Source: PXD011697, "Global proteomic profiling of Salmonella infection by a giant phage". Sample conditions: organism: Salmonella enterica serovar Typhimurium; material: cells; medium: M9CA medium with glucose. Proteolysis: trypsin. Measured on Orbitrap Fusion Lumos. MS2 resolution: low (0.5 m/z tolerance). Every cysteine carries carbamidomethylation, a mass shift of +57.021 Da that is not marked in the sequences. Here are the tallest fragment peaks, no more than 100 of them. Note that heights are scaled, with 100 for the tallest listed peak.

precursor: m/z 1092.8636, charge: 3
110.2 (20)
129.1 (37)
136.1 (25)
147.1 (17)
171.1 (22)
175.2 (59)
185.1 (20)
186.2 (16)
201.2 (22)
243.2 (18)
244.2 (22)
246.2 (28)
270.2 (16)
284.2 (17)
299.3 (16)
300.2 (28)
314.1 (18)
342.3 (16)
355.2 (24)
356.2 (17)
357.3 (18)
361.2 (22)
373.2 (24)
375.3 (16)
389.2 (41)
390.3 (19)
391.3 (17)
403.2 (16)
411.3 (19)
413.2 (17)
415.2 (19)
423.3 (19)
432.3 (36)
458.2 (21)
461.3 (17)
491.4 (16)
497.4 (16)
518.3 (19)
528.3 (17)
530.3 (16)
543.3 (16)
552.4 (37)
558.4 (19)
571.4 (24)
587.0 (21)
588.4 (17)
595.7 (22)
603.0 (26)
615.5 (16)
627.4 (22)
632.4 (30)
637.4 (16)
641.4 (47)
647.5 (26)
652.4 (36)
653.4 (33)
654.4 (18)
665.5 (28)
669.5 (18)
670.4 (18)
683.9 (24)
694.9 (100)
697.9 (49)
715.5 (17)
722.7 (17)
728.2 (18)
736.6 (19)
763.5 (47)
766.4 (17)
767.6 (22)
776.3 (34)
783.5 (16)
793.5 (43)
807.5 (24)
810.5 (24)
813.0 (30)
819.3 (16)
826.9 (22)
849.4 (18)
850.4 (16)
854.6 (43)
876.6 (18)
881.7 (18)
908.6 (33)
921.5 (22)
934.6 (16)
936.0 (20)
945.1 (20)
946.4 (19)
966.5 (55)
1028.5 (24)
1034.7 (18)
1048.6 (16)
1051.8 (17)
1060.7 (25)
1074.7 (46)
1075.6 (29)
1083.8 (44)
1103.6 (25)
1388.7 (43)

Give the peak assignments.
y1 at 175.2, y3 at 389.2, y4 at 518.3, y5 at 647.5, y6 at 810.5, y8 at 966.5, y9 at 1103.6, y10 2+ at 603.0, y12 at 1388.7, y12 2+ at 694.9, y13 2+ at 776.3, y14 2+ at 826.9, y15 2+ at 876.6, b5 at 528.3, b7 at 736.6, b8 at 807.5, b9 at 921.5, b9 2+ at 461.3, b12 2+ at 641.4, b13 2+ at 697.9, b14 2+ at 763.5, b15 2+ at 813.0, b17 2+ at 945.1, b16-H2O 2+ at 854.6, a3 at 243.2, immonium H at 110.2, immonium Y at 136.1

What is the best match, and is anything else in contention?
{"AKAEQHAANLSCIMVTYPSTHGVYEETIR": 0.99}